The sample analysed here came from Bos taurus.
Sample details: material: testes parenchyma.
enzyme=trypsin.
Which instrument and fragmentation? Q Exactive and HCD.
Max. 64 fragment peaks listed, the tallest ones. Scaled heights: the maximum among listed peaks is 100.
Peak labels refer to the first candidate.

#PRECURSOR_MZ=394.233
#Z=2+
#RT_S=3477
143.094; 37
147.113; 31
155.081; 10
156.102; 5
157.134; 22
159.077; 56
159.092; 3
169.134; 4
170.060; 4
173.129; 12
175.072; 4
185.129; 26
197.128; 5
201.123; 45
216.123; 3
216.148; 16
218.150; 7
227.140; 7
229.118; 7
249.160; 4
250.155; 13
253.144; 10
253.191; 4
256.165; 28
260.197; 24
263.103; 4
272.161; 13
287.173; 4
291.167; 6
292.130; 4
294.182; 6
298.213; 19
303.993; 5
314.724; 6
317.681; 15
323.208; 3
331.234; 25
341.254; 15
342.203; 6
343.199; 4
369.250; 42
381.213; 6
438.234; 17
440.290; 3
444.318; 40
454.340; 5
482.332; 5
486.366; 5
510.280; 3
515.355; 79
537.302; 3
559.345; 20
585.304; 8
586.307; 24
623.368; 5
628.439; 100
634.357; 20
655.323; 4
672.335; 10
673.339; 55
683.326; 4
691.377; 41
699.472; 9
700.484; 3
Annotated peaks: y1 147.113, y2 218.150, y3 331.234, y4 444.318, y5 559.345, b2 229.118, a2 201.123
Assignment: DIDLLAK (95%)
Chemical formula: C35H62N8O12
Theoretical neutral mass: 786.4487 Da
Backbone bonds with an ion: 5 of 6
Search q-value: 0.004
Neutral mass: 786.451 Da
Stretches of unproven order: D1-I2
Likely also present: SALALAIK, 2+, precursor 393.76. Ions: b2 159.077, y2 260.197, b3 272.161, b4 343.199, y5 515.355, y6 628.439, y7 699.472